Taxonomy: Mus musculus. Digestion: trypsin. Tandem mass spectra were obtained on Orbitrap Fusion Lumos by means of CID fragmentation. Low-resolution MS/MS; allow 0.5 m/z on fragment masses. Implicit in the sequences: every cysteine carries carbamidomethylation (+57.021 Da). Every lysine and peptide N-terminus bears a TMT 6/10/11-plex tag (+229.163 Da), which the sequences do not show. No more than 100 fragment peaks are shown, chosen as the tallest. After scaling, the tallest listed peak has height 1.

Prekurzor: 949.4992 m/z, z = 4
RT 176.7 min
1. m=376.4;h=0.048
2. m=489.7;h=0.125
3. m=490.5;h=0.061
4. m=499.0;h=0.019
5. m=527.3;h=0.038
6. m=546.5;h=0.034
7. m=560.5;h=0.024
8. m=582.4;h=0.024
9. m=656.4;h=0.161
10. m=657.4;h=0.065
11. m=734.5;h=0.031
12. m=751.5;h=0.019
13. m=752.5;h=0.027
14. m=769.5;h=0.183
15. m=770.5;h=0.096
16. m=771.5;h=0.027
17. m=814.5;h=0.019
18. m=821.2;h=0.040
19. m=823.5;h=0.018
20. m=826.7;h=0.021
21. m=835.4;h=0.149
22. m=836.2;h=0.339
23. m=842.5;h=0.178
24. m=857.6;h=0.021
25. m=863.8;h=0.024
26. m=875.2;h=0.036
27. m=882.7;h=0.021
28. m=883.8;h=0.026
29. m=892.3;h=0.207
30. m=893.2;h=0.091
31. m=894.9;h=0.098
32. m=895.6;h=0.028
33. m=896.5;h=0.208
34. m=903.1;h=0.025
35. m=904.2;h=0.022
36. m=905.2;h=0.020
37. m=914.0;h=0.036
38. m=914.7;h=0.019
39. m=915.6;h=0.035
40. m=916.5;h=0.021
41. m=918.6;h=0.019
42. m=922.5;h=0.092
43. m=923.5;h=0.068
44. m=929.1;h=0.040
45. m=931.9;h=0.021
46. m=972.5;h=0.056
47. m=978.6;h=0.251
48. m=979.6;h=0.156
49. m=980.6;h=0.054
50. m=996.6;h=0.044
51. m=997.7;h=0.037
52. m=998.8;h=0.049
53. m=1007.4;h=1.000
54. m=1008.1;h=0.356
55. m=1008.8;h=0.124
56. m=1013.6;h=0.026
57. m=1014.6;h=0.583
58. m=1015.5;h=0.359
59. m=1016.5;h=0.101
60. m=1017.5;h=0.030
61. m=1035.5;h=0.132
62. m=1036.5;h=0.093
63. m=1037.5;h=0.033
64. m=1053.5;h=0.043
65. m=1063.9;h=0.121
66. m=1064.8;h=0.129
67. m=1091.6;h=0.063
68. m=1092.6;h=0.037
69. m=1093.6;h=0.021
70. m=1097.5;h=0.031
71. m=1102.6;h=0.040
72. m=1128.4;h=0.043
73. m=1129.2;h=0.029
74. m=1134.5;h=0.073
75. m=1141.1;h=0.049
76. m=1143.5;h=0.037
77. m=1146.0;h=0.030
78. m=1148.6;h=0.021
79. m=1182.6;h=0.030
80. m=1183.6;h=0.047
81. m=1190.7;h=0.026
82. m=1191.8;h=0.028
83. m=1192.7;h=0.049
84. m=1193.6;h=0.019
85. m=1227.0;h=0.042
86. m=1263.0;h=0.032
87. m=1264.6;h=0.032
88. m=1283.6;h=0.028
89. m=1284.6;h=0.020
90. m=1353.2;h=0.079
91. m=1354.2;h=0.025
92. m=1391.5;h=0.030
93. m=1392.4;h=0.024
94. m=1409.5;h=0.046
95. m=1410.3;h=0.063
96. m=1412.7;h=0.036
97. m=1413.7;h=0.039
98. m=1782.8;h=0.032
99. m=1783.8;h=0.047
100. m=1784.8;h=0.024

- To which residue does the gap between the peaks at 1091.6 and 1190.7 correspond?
  The distance between the peaks is 99.1, which fits the residue mass of valine (V), 99.1.

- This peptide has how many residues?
  It contains 32 residues.

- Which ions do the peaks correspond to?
  376.4: y1+ +K; 560.5: y3+ +AL; 734.5: y5+ +SS; 978.6: y7+ +PM(+15.99); 1091.6: y8+ +L; 1190.7: y9+ +V; 894.9: y15++; 1007.4: y17++ +PQ; 1063.9: y18++ +L; 1128.4: y19++ +E; 1391.5: y24++; 814.5: b6+; 915.6: b7+ +T; 1014.6: b8+ +V; 1182.6: b10+ +PA; 1283.6: b11+ +T; 1412.7: b12+ +E; 835.4: b14++ +QE; 1782.8: b15+ +L; 892.3: b15++; 996.6: b8-H2O+; 489.7: y7++ or y2+; 916.5: b7+ M+1; 979.6: y7+ M+1; 1015.5: b8+ M+1; 1092.6: y8+ M+1; 1284.6: b11+ M+1; 1413.7: b12+ M+1

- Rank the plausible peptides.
  * PGEATETVPATEQELPQPQAETAVLPM(+15.99)SSALK: 99%

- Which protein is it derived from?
  Nascent polypeptide-associated complex subunit alpha, muscle-specific form (Naca, P70670), residues 2 to 33.

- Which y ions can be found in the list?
  y1, y3, y5, y7, y8, y9, y15, y17, y18, y19 and y24.

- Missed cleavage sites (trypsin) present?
  There are none.

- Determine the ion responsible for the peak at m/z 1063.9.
  The ion observed at m/z 1063.9 is y18++. It represents the last 18 residues (LPQPQAETAVLPMSSALK), charge 2+.